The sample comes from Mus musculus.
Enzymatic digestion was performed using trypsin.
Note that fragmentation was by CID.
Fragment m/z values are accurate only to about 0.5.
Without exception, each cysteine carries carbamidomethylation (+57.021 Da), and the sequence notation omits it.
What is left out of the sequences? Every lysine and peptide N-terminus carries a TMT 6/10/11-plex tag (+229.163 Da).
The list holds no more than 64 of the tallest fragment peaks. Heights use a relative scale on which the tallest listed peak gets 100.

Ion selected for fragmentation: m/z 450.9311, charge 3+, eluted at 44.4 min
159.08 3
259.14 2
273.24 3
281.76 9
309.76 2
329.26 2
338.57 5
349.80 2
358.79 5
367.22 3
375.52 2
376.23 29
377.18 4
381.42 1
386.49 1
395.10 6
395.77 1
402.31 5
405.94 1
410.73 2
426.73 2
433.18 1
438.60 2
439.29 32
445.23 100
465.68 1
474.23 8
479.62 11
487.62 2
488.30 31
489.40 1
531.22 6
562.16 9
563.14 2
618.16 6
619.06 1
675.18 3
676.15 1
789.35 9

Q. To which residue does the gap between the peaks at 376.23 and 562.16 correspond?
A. The observed gap, 185.93, agrees with the residue mass of tryptophan (W), 186.08.

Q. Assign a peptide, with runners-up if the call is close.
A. TSISGNWK - near certain

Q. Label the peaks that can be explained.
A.
m/z 159.08: Imm-W
m/z 281.76: y2 2+
m/z 329.26: b5-H2O 2+
m/z 367.22: y4 2+
m/z 376.23: y1
m/z 377.18: y1 13C
m/z 395.10: b6 2+
m/z 410.73: y5 2+
m/z 445.23: p-H2O 3+
m/z 479.62: b7-H2O 2+ or b7-NH3 2+
m/z 488.30: b7 2+
m/z 531.22: b3
m/z 562.16: y2
m/z 563.14: y2 13C
m/z 618.16: b4
m/z 619.06: b4 13C
m/z 675.18: b5
m/z 789.35: b6

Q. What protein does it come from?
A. Synapsin-2 (Syn2, Q64332), residues 330 to 337; it is shared, with other genes numbering 1.